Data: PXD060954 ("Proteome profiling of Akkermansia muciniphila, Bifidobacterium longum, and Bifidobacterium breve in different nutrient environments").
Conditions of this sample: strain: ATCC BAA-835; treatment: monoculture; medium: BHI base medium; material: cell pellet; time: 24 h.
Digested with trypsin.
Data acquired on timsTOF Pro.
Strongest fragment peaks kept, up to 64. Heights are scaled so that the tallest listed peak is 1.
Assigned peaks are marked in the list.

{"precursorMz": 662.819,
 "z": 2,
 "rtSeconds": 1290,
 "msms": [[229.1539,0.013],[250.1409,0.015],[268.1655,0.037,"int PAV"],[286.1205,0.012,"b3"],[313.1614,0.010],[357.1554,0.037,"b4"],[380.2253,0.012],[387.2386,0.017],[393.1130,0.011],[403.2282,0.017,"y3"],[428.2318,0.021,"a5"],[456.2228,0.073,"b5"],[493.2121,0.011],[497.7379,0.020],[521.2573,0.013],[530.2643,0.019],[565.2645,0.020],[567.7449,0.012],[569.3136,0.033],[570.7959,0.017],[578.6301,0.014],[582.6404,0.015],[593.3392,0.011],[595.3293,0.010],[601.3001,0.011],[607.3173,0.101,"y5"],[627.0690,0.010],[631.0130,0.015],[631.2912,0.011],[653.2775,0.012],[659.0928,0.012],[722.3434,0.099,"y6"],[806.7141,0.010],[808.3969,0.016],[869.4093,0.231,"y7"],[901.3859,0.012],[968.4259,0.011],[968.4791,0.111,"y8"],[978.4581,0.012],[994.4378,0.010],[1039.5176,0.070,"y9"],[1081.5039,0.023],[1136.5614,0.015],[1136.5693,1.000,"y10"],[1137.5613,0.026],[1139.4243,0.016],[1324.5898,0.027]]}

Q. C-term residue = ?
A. Arginine (R).

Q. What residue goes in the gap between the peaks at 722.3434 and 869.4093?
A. Observed difference: 147.0659. Matching residue: phenylalanine (F). Residue mass: 147.0684.

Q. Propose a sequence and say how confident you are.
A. GMPAVFDGFVER (high, 99%)

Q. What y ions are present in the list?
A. y3, y5, y6, y7, y8, y9 and y10.